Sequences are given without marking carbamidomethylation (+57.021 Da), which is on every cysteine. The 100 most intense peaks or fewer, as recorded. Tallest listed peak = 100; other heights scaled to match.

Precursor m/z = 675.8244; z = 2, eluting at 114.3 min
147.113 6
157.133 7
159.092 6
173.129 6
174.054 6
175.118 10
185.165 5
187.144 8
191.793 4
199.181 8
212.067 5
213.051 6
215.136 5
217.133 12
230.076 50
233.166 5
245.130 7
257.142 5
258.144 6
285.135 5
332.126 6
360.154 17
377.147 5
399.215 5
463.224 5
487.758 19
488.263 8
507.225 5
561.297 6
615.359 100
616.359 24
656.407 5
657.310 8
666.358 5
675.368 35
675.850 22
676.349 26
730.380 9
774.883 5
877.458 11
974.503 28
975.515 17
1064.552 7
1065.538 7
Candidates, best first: {"DNFPFDPPFVR": "99%"}
PTMs: none; Calculated mass: 1349.6404 Da; Matched intensity: 61%; Observed mass: 1349.634 Da; Order not fixed by the main ion series: D1-N2, P7-V10
Peaks accounted for: 175.118 y1+, 615.359 y5+, 730.380 y6+, 877.458 y7+, 974.503 y8+, 487.758 y8++, 561.297 y9++, 230.076 b2+, 377.147 b3+, 212.067 b2-H2O+, 213.051 b2-NH3+, 217.133 int. FP-CO, 245.130 int. FP, 360.154 int. PFD, 507.225 int. FPFD, 488.263 y8++ 13C, 616.359 y5+ 13C, 975.515 y8+ 13C

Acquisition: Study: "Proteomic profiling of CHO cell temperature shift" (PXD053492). The sample under study is from Cricetulus griseus. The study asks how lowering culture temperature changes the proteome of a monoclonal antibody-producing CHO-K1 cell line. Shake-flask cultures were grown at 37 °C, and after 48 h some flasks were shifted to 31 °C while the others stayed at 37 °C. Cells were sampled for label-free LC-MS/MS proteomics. Sample conditions: strain: CHO-K1 (monoclonal antibody producing); material: cells; medium: SFM-II; treatment: temperature shift to 31 °C. The peptides come from proteins digested with trypsin. Recorded with HCD fragmentation (instrument: Orbitrap Eclipse).